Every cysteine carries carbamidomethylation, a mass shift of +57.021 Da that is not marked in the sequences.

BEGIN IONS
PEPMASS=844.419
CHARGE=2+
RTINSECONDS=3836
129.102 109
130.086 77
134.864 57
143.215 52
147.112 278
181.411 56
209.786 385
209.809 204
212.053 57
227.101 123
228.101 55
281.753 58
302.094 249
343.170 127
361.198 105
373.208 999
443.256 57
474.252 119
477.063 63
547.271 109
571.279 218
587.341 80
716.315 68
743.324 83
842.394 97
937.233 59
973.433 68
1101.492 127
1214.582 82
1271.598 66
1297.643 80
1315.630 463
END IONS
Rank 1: RADEAAEVMQLTPEK
Confidence: 0.99
Modifications: none; Chemical formula: C70H118N20O26S; Calculated mass: 1686.8247 Da; Explained intensity: 59%; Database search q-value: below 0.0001; Taxon: Liquorilactobacillus hordei; Observed mass: 1686.823 Da
Fragment annotation: y1 147.112, y3 373.208, y4 474.252, y5 587.341, b3 343.170, b7 743.324, b8 842.394, b9 973.433, b10 1101.492, b11 1214.582, b12 1315.630, y1-H2O 129.102, y1-NH3 130.086, int. PE 227.101

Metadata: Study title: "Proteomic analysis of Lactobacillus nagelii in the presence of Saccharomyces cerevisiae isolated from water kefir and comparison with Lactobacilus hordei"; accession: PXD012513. Recorded for this sample: organism: Liquorilactobacillus hordei; strain: TMW 1.1822; material: whole culture cells; treatment: none (single culture); time: 10 hour; medium: water kefir medium. Digestion was done with trypsin. The instrument in this experiment was Q Exactive HF; ions were fragmented by HCD.